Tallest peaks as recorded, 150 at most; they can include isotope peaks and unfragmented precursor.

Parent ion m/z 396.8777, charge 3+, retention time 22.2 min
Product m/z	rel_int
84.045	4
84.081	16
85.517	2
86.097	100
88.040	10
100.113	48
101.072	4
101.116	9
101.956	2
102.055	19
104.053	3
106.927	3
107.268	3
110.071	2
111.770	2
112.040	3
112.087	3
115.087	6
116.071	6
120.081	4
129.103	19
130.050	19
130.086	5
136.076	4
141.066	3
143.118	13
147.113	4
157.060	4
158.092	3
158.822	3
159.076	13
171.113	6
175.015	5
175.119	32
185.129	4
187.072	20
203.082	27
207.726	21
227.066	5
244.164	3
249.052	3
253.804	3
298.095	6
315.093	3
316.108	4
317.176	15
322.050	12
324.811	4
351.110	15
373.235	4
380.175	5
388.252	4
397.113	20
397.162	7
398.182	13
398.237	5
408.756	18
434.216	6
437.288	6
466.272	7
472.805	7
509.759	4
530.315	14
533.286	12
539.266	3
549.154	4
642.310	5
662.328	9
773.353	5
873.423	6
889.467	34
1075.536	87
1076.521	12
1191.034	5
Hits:
1. IGEAREVMQR (almost certain)
Modifications: none
Molecular formula: C48H85N17O16S
Monoisotopic mass: 1187.6081 Da
Error: +2.7 ppm
Cleavages seen: 7 of 9
Observed mass: 1187.611 Da
Order taken from the database: A4-R5, M8-Q9
Fragment matches:
  175.119 y1+
  434.216 y3+
  533.286 y4+
  662.328 y5+
  889.467 y7+
  509.759 y8++
  1075.536 y9+
  171.113 b2+
  158.092 y1-NH3+
  143.118 a2+
  84.045 E-H2O immonium
  86.097 L/I immonium
  101.072 Q immonium
  102.055 E immonium
  104.053 M immonium
  112.087 R-NH3 immonium

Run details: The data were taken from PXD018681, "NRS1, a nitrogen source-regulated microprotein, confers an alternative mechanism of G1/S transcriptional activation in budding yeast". The analysed material came from Saccharomyces cerevisiae. Recorded for this sample: strain: S288C (BY4741); material: cells; extract: anti-MYC immunoprecipitate. Digestion enzyme: trypsin. Acquired on Q Exactive HF.